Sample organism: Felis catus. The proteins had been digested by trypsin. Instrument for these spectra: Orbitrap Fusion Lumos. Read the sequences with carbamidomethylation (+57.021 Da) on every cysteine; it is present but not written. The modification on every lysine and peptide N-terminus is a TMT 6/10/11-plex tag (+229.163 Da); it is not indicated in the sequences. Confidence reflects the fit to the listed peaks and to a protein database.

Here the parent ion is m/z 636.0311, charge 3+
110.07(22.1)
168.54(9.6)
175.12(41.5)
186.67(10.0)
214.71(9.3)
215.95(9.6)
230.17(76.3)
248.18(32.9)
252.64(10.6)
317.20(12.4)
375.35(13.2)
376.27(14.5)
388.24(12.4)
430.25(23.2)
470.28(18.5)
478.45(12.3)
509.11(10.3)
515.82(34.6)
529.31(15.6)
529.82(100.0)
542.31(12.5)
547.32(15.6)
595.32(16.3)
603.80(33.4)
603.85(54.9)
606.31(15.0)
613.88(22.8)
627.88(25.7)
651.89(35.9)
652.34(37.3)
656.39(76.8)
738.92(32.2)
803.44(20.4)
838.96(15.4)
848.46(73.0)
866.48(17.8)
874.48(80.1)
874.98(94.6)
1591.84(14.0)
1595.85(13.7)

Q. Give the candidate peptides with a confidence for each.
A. AESSPKPVGPPPER
Confidence: almost certain

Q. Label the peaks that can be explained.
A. 175.12 (y1+), 595.32 (y5+), 652.34 (y6+), 848.46 (y8+), 651.89 (y10++), 738.92 (y12++), 803.44 (y13++), 430.25 (b2+), 529.82 (b6++), 627.88 (b8++), 656.39 (b9++), 866.48 (b13++), 230.17 (cleaved tag)